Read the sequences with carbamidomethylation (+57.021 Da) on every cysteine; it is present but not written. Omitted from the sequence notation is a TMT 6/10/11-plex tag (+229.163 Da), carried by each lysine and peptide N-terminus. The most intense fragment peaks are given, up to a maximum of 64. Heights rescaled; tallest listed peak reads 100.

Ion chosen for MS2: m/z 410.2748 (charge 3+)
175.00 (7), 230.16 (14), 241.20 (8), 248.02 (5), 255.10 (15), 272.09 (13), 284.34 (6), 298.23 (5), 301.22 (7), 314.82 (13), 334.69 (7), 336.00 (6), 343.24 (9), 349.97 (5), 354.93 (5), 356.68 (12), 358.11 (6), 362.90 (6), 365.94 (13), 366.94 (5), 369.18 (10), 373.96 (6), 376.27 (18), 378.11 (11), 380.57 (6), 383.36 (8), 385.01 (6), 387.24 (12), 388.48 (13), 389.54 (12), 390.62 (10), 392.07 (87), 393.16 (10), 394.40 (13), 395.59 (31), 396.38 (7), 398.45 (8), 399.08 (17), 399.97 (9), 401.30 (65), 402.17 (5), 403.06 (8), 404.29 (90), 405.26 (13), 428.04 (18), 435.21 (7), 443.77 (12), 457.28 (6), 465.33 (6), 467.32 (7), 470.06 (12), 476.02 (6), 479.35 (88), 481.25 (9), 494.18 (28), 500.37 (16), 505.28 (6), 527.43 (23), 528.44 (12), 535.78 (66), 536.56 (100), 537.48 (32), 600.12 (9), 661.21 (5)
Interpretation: IVGTKPR
Estimated confidence: secure, 99%
Close rivals: none found
Formula: C50[13C]8H103N13[15N]2O13 | Monoisotopic mass: 1227.8069 Da | Mass error: -3.5 ppm | Share of listed intensity explained: 24% | From protein: NADH dehydrogenase [ubiquinone] 1 beta subcomplex subunit 6 (Ndufb6, A6IIR1) | Position in protein: 97-103 | Peptide ends: one end was not made by the enzyme
Annotation:
y1: 175.00
y2-17: 255.10
y2: 272.09
b1: 343.24
y4^2: 365.94
y5^2: 394.40
precursor-18^3: 404.29
y6^2: 443.77
b5^2: 479.35
b3-18: 481.25

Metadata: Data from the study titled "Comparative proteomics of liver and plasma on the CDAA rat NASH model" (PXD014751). The analysed material came from Rattus norvegicus. Sample conditions: strain: Han Wistar (RjHan:WI); time: 12 weeks on diet; diet: CDAA and CSAA animals mixed in one TMT plex. Digestion protease: trypsin. Spectra were acquired by CID fragmentation; the instrument was Orbitrap Fusion Lumos. Fragment m/z values are accurate only to about 0.5.